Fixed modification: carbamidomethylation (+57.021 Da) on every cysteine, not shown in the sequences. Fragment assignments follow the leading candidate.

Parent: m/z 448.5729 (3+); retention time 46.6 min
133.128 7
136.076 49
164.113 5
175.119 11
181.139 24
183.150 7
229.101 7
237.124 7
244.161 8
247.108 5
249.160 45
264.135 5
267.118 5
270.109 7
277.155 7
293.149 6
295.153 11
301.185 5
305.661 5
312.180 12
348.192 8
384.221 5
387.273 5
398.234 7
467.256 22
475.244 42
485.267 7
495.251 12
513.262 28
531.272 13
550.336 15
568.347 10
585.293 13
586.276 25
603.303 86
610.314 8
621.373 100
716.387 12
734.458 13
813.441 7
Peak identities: y1 at 181.14, y2 at 312.18, y3 at 475.24, y4 at 603.30, y5 at 716.39, y6 at 813.44, y8²⁺ at 513.26, b5 at 531.27, y1-NH3 at 164.11, y2-NH3 at 295.15, y4-H2O at 585.29, y4-NH3 at 586.28, b2-H2O at 244.16, b3-H2O at 301.19, b4-H2O at 398.23, b6-H2O at 610.31, b6-H2O²⁺ at 305.66, internal-GPD at 270.11, Y immonium at 136.08
Proposed sequence: EK(+4.03)GPDPLQYMR(+6.02)
Probability correct: 99%
Error: +1.5 ppm
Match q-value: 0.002
Protein: Collagen alpha-1(II) chain (COL2A1, P02458)
Protein positions: 1230-1240

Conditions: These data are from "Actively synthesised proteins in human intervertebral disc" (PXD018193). The biological material was derived from Homo sapiens. Experimental condition: material: nucleus pulposus; clinical group: adolescent idiopathic scoliosis (young, non-degenerated); treatment: ex vivo explant culture with heavy arginine and lysine in hypoxia (1% oxygen); time: 7 days; medium: arginine- and lysine-free alpha-MEM with 10% dialysed FBS, Arg6 and Lys4. The protease used was trypsin. Mass spectrometer Orbitrap Fusion Lumos, fragmentation HCD.